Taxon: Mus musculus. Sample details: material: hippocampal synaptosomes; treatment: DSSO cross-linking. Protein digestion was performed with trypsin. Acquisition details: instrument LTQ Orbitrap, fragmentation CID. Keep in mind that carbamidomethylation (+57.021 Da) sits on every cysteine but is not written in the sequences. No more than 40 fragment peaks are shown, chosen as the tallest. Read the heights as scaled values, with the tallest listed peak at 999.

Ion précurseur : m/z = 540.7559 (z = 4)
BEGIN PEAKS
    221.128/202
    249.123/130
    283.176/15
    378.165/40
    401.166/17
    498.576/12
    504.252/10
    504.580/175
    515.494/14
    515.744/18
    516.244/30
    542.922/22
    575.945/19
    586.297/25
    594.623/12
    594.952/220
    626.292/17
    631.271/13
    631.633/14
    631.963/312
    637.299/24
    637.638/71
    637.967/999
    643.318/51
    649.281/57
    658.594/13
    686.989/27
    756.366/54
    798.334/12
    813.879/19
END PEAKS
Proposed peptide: TFEGVDPQ[+0.9840]NTSM[+15.9949]RDVYRK (high, 85%) or TFEGVDPQN[+0.9840]TSM[+15.9949]RDVYRK (very low, 10%)
These differ only in where the modification sits.
Chemical formula: C91H142N26O33S
Precursor error: -0.4 ppm
Share of listed intensity explained: 82%
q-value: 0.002
Precursor neutral mass: 2158.994 Da
Peak annotations under the best match: a2 at 221.13 | b2 at 249.12 | y4 2+ at 283.18 | b3 at 378.17 | int. EGVD at 401.17 | y12 3+ at 504.58 | y17 4+ at 515.49 | y17 4+ isotope at 515.74 | b5-H2O at 516.24 | y13 3+ at 542.92 | y14 3+ at 575.95 | y9 2+ at 586.30 | y15 3+ at 594.95 | b6-H2O at 631.27 | y16 3+ at 637.97 | y10 2+ at 643.32 | b6 at 649.28 | y17 3+ at 686.99 | y12 2+ at 756.37 | b14 2+ at 798.33 | y13 2+ at 813.88